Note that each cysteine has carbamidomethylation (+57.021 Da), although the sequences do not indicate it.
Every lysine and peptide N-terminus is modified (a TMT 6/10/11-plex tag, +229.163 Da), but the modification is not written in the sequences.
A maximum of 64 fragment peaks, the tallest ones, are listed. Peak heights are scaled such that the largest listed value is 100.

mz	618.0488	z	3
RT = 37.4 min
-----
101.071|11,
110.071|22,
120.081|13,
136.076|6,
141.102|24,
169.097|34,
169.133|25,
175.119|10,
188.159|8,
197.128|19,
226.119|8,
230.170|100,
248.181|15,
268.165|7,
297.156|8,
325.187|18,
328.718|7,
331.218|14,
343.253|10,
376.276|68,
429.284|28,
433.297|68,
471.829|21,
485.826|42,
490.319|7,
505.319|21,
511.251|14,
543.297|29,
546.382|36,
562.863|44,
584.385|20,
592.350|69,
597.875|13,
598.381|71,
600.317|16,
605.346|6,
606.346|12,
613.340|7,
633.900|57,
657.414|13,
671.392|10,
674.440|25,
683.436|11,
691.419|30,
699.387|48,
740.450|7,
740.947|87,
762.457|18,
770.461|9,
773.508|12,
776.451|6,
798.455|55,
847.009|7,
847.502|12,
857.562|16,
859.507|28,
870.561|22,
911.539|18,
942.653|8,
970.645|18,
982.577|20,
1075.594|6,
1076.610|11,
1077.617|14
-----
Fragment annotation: 376.28 y1, 433.30 y2, 546.38 y3, 674.44 y4, 773.51 y5, 870.56 y6, 331.22 b1, 543.30 b3, 600.32 b4, 699.39 b5, 798.46 b6, 911.54 b7, 982.58 b8, 657.41 y4-NH3, 671.39 a5, 770.46 a6, 268.17 internal APV, 325.19 internal PVQ, 101.07 imm. Q, 230.17 tag ion
Candidates, best first:
1. TPN(deam)GVVLAPVQLGK | 98%
Modified residues: deamidation on N3
Monoisotopic mass: 1851.1235 Da
Precursor error: +0.6 ppm
Matched intensity: 39%
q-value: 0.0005
From protein: Cytoplasmic dynein 1 heavy chain 1 (DYNC1H1, Q14204)
Order not shown by the fragments: P2-N3

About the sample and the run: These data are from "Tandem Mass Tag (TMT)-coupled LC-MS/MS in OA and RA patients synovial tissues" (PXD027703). The sample was obtained from Homo sapiens. Quantitative proteomics comparing synovial tissue from rheumatoid arthritis and osteoarthritis patients undergoing joint replacement. Patient samples were pooled into three groups per disease, TMT-labelled, combined into one multiplex and fractionated by high pH reversed phase; each run is one fraction of the mixed sample. Sample conditions: run type: fraction series; material: synovial tissue; mixed groups: rheumatoid arthritis pools and osteoarthritis pools; extract: high pH reversed-phase peptide fraction. The digest was prepared with trypsin. Note that the data were acquired on Q Exactive with HCD fragmentation.